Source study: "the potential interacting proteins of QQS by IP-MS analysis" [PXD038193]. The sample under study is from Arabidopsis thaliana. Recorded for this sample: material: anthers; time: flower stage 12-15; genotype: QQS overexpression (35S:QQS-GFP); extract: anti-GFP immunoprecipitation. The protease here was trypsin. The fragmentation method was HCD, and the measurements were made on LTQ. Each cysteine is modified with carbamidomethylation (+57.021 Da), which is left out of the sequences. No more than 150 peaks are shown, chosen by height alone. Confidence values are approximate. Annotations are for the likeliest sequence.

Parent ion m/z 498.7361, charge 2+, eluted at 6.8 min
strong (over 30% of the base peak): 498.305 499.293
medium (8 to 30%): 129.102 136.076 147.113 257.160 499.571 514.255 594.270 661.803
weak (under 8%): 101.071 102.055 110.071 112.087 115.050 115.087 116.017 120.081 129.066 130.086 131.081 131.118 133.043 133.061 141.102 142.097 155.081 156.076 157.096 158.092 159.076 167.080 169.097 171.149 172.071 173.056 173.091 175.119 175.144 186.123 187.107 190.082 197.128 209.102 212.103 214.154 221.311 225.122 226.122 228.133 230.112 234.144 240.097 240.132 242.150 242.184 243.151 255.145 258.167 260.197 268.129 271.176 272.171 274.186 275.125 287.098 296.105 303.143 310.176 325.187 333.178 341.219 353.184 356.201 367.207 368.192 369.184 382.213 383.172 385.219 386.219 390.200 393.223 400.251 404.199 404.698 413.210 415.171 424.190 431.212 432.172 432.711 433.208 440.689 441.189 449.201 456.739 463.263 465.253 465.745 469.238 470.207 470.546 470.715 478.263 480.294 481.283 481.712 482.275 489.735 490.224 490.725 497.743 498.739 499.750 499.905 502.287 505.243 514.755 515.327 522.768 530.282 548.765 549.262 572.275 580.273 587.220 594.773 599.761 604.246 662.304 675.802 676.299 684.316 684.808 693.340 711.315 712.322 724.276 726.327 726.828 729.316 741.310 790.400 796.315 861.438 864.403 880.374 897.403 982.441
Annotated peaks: 133.061 [y1] | 190.082 [y2] | 604.246 [y5] | 741.310 [y6] | 897.403 [y8] | 449.201 [y8^2] | 157.096 [b2] | 393.223 [b4] | 530.282 [b5] | 693.340 [b6] | 404.199 [b7^2] | 864.403 [b8] | 432.711 [b8^2] | 115.050 [y1-H2O] | 172.071 [y2-H2O] | 173.056 [y2-NH3] | 287.098 [y3-NH3] | 587.220 [y5-NH3] | 724.276 [y6-NH3] | 880.374 [y8-NH3] | 440.689 [y8-NH3^2] | 424.190 [b8-NH3^2] | 129.102 [a2] | 502.287 [a5] | 489.735 [precursor-H2O^2] | 490.224 [precursor-NH3^2] | 110.071 [immonium H] | 136.076 [immonium Y] | 404.698 [b7^2 isotope] | 441.189 [y8-NH3^2 isotope] | 490.725 [precursor-NH3^2 isotope]
Matches:
#1 VGVHHYNGN, probability 0.60
Measured neutral mass: 995.458 Da